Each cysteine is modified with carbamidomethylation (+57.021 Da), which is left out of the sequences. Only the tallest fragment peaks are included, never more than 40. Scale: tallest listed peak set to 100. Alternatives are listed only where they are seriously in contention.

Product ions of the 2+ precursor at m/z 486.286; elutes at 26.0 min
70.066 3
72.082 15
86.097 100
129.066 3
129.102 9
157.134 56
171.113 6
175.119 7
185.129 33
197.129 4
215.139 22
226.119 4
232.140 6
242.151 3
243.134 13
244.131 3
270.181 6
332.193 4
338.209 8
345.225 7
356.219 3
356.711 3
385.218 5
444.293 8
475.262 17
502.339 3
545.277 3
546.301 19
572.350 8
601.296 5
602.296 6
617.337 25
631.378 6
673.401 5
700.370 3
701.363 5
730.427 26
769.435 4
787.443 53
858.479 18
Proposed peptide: LAGGTQVLRG
Match confidence: 0.99
Mods: none
Explained intensity: 66%
Cleavages seen: 8 of 9
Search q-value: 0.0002
Taxon: Frankia alni
Order not fixed by the main ion series: R9-G10
Assignments: 86.10: immonium L/I, 157.13: a2, 787.44: y8, 185.13: b2, 730.43: y7, 858.48: y9, 72.08: immonium V, 572.35: y5, 444.29: y4, 345.23: y3, 232.14: y2, 385.22: y8-H2O 2+, 673.40: y6, 769.44: y8-H2O, 356.71: y7-H2O 2+, 129.07: int AG, 242.15: b3

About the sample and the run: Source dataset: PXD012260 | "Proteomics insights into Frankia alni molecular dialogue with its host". Sample origin: Frankia alni ACN14a. Experimental condition: strain: ACN14a. For digestion, trypsin was used. MS instrument: Q Exactive.